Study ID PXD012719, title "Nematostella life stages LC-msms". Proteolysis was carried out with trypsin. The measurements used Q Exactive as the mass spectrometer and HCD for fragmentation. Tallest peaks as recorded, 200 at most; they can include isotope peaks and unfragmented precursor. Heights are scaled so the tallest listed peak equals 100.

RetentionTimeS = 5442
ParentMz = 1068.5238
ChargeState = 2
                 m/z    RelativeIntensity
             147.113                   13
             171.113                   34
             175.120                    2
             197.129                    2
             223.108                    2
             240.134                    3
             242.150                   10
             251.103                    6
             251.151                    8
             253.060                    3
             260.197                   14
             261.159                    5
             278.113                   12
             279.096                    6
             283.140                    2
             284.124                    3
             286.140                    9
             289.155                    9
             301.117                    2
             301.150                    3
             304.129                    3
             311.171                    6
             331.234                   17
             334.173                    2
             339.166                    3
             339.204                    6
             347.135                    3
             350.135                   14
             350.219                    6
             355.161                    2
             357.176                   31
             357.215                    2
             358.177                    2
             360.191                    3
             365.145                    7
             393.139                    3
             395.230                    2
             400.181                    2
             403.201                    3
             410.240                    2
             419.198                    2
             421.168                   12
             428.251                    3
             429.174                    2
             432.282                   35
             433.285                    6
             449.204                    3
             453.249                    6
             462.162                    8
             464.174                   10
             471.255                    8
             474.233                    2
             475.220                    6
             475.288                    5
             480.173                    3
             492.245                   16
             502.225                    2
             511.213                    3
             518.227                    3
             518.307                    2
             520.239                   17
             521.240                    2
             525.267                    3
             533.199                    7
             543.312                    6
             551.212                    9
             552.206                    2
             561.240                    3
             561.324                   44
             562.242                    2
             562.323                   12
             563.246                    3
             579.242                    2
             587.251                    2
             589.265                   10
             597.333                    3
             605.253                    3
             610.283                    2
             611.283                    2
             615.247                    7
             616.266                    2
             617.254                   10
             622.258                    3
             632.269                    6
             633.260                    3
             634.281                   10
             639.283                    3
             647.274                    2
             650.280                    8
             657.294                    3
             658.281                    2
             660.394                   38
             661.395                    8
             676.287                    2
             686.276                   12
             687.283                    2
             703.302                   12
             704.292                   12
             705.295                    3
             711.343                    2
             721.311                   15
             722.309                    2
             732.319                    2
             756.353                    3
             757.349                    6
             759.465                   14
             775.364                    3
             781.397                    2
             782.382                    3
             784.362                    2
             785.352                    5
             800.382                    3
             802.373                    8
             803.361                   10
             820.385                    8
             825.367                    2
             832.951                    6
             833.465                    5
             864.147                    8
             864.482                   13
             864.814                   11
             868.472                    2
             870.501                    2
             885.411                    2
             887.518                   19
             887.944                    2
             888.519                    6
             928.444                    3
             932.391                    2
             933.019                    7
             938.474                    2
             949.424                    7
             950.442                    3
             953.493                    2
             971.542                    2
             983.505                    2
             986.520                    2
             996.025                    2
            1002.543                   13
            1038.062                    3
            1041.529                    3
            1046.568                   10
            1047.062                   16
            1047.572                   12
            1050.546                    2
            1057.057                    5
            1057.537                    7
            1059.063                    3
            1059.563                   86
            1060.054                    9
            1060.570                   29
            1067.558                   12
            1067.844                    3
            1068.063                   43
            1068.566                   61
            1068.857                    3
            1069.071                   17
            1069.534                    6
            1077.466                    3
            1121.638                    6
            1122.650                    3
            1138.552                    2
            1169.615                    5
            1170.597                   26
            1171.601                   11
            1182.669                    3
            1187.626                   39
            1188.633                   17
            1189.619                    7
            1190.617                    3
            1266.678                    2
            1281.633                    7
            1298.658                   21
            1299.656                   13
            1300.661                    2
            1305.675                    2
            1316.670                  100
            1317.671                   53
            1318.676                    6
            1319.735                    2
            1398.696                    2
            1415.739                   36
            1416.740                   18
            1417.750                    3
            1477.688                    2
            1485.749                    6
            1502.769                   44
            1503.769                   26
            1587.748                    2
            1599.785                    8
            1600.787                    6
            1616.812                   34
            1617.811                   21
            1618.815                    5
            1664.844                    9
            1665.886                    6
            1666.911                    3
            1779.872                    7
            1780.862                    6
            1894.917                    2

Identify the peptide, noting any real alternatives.
AVADYNSVEQGDQVVETAIK [almost certain]

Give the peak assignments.
147.113 (y1), 171.113 (b2), 242.150 (b3), 251.103 (DY-CO internal), 260.197 (y2), 278.113 (YN internal), 279.096 (DY internal), 283.140 (NSV-H2O internal), 286.140 (VAD internal), 301.150 (NSV internal), 331.234 (y3), 339.166 (b4-H2O), 347.135 (YNS-H2O internal), 350.135 (ADY internal), 357.176 (b4), 358.177 (b4 iso1), 365.145 (YNS internal), 393.139 (DYN internal), 400.181 (GDQV internal), 429.174 (QGDQ internal), 432.282 (y4), 433.285 (y4 iso1), 449.204 (VADY internal), 464.174 (ADYN internal), 480.173 (DYNS internal), 492.245 (a5), 502.225 (b5-H2O), 520.239 (b5), 521.240 (b5 iso1), 543.312 (y5-H2O), 561.324 (y5), 562.323 (y5 iso1), 616.266 (b6-H2O), 617.254 (b6-NH3), 634.281 (b6), 660.394 (y6), 661.395 (y6 iso1), 703.302 (b7-H2O), 704.292 (b7-NH3), 705.295 (b7-NH3 iso1), 721.311 (b7), 722.309 (b7 iso1), 759.465 (y7), 802.373 (b8-H2O), 803.361 (b8-NH3), 820.385 (b8), 887.518 (y8), 888.519 (y8 iso1), 932.391 (b9-NH3), 949.424 (b9), 1002.543 (y9), 1059.563 (y10), 1060.570 (y10 iso1), 1169.615 (y11-H2O), 1170.597 (y11-NH3), 1171.601 (y11-NH3 iso1), 1187.626 (y11), 1188.633 (y11 iso1), 1298.658 (y12-H2O), 1299.656 (y12-H2O iso1), 1300.661 (y12-H2O iso2), 1316.670 (y12), 1317.671 (y12 iso1), 1318.676 (y12 iso2), 1415.739 (y13), 1416.740 (y13 iso1), 1417.750 (y13 iso2), 1485.749 (y14-NH3), 1502.769 (y14), 1503.769 (y14 iso1), 1599.785 (y15-NH3), 1600.787 (y15-NH3 iso1), 1616.812 (y15), 1617.811 (y15 iso1), 1618.815 (y15 iso2), 1779.872 (y16), 1780.862 (y16 iso1), 1894.917 (y17)

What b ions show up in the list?
b2, b3, b4, b5, b6, b7, b8 and b9.

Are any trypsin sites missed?
None were missed.

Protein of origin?
Peroxisomal multifunctional enzyme type 2 (NEMVEDRAFT_v1g217427, A7STV7), residues 70 to 89.

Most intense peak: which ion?
m/z 1316.670 corresponds to y12, i.e. the last 12 residues (EQGDQVVETAIK), charge 1+.